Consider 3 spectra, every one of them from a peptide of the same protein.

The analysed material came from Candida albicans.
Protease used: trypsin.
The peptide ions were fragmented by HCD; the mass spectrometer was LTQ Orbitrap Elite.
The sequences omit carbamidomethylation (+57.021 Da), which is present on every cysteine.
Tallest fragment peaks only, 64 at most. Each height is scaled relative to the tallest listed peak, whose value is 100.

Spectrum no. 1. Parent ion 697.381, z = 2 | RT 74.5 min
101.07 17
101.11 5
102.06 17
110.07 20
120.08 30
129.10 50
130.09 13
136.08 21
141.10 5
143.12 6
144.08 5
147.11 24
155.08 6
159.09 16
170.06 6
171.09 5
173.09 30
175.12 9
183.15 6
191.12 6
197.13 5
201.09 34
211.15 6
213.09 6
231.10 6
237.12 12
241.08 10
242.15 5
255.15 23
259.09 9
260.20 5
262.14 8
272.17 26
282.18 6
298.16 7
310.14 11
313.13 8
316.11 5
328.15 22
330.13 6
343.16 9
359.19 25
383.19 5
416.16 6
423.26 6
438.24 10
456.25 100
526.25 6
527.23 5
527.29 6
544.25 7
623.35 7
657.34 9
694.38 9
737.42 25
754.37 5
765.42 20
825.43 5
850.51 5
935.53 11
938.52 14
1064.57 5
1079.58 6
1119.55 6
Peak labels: 101.11 (a1), 129.10 (y1-18), 130.09 (y1-17), 147.11 (y1), 159.09 (imm. W), 262.14 (y2), 282.18 (internal-PLA), 298.16 (b2-17), 310.14 (internal-PPD), 343.16 (internal-NDI), 359.19 (y3), 416.16 (internal-WND), 438.24 (y4-18), 456.25 (y4), 527.23 (b4-17), 527.29 (y5), 544.25 (b4), 623.35 (y6-17), 657.34 (b5), 737.42 (y7), 850.51 (y8), 938.52 (b8), 1079.58 (y10)
ID: KWNDIPLAPPDK, near certain

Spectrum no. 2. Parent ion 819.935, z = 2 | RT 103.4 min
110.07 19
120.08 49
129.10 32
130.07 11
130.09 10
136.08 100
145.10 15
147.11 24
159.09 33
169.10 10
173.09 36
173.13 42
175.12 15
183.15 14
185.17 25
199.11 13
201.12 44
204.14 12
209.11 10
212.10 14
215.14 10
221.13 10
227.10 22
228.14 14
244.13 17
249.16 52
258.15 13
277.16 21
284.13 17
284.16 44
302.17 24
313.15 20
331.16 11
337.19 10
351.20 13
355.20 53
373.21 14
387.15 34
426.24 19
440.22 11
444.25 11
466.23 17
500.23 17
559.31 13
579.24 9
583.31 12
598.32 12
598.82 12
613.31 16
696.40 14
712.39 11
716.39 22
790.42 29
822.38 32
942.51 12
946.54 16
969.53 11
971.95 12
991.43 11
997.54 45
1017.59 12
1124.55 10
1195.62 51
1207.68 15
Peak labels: 110.07 (imm. H), 173.13 (a2), 201.12 (b2), 244.13 (internal-TAA), 258.15 (internal-GSI), 284.13 (internal-PEG), 284.16 (b3-18), 302.17 (b3), 355.20 (b4-18), 373.21 (b4), 387.15 (y3), 426.24 (b5-18), 444.25 (b5), 500.23 (y4), 583.31 (internal-PEGSIV), 598.32 (y11^2), 613.31 (y5), 712.39 (y6), 969.53 (y9), 1195.62 (y11)
ID: SLTAAPEGSIVLLHAC, near certain

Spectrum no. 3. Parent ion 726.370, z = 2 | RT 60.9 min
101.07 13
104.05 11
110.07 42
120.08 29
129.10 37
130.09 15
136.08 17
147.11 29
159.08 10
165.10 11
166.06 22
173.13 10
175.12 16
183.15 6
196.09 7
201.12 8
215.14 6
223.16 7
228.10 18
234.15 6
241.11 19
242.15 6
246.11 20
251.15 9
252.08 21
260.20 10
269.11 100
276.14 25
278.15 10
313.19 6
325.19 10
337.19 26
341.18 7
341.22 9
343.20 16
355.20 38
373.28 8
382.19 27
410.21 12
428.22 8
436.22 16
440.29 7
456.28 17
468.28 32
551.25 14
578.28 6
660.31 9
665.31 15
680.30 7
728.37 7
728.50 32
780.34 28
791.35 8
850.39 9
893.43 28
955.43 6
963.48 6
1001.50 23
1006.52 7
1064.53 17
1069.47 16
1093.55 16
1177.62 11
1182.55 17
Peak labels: 129.10 (y1-18), 130.09 (y1-17), 147.11 (y1), 159.08 (b2), 228.10 (b3-18), 234.15 (y2), 246.11 (b3), 341.18 (b4-18), 428.22 (b5-18), 578.28 (y6), 665.31 (y7), 780.34 (y8), 893.43 (y9), 1006.52 (y10), 1093.55 (y11)
ID: TGSISIIN(+0.98)SSGEASK, near certain

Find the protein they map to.
Aspartate transaminase (AAT1, A0A1D8PHC9).

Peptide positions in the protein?
KWNDIPLAPPDK (29-40), SLTAAPEGSIVLLHAC (199-214), TGSISIINSSGEASK (295-309).

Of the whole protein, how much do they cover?
10% of the sequence (43 out of 437 residues).